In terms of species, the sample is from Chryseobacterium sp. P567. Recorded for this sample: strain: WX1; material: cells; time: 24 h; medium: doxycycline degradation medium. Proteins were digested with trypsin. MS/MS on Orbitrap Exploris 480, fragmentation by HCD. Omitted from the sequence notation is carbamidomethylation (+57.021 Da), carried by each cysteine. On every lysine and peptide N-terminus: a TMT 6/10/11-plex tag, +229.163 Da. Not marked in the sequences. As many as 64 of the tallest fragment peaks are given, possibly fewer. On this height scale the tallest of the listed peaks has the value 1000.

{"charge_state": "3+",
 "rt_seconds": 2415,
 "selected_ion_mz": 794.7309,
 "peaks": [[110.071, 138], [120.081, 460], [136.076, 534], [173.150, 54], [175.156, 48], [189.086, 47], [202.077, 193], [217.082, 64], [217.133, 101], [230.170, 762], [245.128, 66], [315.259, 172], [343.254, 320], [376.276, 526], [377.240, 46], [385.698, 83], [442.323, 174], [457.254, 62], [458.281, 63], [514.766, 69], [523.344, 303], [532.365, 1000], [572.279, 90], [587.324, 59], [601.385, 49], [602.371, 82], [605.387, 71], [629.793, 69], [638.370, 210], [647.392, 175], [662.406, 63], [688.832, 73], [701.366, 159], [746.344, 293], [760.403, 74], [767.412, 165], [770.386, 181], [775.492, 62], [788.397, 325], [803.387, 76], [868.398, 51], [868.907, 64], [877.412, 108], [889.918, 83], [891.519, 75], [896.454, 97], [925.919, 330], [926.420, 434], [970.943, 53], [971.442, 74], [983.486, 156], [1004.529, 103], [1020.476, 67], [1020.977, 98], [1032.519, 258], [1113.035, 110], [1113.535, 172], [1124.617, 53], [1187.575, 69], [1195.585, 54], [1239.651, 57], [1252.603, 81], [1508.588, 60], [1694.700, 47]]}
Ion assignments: y_1 +K at 376.276 | y_2 +F at 523.344 | y_3 +D at 638.370 | y_4 +E at 767.412 | y_5 +E at 896.454 | y_6 +S at 983.486 | y_8 +GF at 1187.575 | b_1 +I at 343.254 | b_2 +D at 458.281 | b_3 +E at 587.324 | b_4 +N at 701.366 | b_5 +S at 788.397 | b_7 +PF at 1032.519 | b_8 +Y at 1195.585 | b_9 +G at 1252.603 | y_7-NH3 at 1113.535 | b_5-H2O at 770.386 | a_1 at 315.259 | a_5 at 760.403 | a_7 at 1004.529 | int(SE-CO) at 189.086 | int(SE) at 217.082 | int(PF-CO) at 217.133 | int(PF) at 245.128 | F immonium at 120.081 | Y immonium at 136.076 | intact tag at 230.170
Likeliest peptide: IDENSPFYGFSEEDFK (confidence 90%)
PTMs: only the fixed ones
Matched intensity: 54%
Bonds covered: 14 of 15
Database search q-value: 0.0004
Protein match: Inward rectifier potassium channel Irk (EU348_18350, A0A411DRR0)